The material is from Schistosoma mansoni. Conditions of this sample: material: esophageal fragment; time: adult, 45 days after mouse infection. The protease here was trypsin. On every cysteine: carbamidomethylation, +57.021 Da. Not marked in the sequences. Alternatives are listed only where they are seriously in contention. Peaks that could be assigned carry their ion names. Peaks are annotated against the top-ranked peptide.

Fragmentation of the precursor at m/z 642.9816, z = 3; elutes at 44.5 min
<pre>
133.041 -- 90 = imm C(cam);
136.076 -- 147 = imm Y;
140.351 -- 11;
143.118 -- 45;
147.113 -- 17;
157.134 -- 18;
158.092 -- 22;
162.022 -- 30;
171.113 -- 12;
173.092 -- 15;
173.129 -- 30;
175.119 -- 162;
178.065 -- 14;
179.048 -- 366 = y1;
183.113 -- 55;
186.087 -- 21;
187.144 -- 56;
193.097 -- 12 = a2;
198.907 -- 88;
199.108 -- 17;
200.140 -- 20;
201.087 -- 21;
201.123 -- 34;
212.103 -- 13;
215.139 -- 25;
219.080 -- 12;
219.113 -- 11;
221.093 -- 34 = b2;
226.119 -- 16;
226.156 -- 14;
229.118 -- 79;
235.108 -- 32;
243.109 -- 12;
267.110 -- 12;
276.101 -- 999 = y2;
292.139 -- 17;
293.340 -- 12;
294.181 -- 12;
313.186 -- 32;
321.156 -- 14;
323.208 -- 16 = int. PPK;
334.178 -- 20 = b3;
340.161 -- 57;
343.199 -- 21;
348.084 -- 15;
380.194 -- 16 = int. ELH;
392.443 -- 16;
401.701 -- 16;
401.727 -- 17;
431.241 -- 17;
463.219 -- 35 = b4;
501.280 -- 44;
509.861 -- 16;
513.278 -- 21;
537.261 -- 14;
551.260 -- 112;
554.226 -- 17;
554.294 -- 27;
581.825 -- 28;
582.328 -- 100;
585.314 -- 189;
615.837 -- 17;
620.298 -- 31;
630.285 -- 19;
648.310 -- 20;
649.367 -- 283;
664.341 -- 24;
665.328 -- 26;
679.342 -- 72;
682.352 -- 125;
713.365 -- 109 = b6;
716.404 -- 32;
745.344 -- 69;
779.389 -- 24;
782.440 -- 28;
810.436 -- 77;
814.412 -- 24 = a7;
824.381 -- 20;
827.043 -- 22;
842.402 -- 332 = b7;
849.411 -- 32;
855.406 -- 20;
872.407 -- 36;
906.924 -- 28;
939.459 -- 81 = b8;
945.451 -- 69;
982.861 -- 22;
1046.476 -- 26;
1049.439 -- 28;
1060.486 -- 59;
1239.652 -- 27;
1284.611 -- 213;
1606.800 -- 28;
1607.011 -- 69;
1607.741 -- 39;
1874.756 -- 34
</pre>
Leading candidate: YGIELHEPPKAESSIPC, probability 99%
Theoretical neutral mass: 1925.9193 Da | Error: +1.9 ppm | Matched intensity: 41% | Bonds covered: 8 of 16 | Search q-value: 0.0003 | Organism: Schistosoma mansoni | Neutral mass: 1925.923 Da | Order taken from the database: Y1-G2, L5-H6, P9-I15